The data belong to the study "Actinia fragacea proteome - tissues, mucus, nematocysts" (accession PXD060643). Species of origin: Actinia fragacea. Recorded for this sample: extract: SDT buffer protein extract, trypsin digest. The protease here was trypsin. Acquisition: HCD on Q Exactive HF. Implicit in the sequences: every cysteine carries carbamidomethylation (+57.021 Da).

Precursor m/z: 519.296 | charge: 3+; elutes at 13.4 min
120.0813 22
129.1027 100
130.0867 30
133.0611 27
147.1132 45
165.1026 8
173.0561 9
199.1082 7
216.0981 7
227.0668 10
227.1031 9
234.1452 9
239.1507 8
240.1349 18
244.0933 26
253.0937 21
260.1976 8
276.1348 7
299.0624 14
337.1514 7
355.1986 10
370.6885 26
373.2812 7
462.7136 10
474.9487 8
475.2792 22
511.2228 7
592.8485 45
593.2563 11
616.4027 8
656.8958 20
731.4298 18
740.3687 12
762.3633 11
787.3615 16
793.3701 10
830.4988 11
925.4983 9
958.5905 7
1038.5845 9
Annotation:
147.1132: y1+
260.1976: y2+
373.2812: y3+
616.4027: y5+
731.4298: y6+
830.4988: y7+
958.5905: y8+
592.8485: y10++
656.8958: y11++
244.0933: b2+
129.1027: y1-H2O+
130.0867: y1-NH3+
227.0668: b2-NH3+
216.0981: a2+
355.1986: int(KPE)
Hits:
1. DQKPEKVDKDIIK, probability 99%
Calculated monoisotopic mass: 1554.8617 Da | Intensity explained: 53% | Bond coverage: 9 of 12 | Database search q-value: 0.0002 | Protein: Alpha-adducin-like (LOC116296815, A0A6P8HWJ8) | Protein positions: 449-461 | Stretches of unproven order: D1-Q2, P4-E5, K9-D10